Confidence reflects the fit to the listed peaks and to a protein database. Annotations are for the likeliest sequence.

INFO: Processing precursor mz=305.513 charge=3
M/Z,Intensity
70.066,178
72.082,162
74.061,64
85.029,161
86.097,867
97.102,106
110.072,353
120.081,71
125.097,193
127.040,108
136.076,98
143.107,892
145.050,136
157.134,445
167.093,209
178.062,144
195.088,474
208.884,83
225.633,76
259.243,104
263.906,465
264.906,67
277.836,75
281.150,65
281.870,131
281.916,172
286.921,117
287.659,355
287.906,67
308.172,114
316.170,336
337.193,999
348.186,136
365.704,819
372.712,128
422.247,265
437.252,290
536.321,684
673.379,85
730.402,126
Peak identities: y(2)+ (281.15), y(3)+ (437.25), y(4)+ (536.32), y(5)+ (673.38), y(5)++ (337.19), y(6)+ (730.40), y(6)++ (365.70), y(7)++ (422.25), a(2)+ (157.13), int. GH-CO (167.09), int. GH (195.09), int. LGH (308.17), immonium V (72.08), immonium L/I (86.10), immonium H (110.07), immonium Y (136.08)
Proposed peptide: ALGHVRYV, probability 0.99
Formula: C42H67N13O10
Monoisotopic mass: 913.5134 Da
Intensity explained: 58%
From protein: 1-acyl-sn-glycerol-3-phosphate acyltransferase epsilon (AGPAT5, Q9NUQ2)
Position in protein: 111-118
Neutral mass: 913.517 Da

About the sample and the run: The sample is from Homo sapiens. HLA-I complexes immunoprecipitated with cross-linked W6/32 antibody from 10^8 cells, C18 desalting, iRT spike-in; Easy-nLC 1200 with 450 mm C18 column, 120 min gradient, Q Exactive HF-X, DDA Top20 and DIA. Experimental condition: strain: HAP1; material: cultured cells; extract: HLA class I immunopeptides (W6/32 immunoprecipitation). Protease: none. Precursor fragmentation: HCD.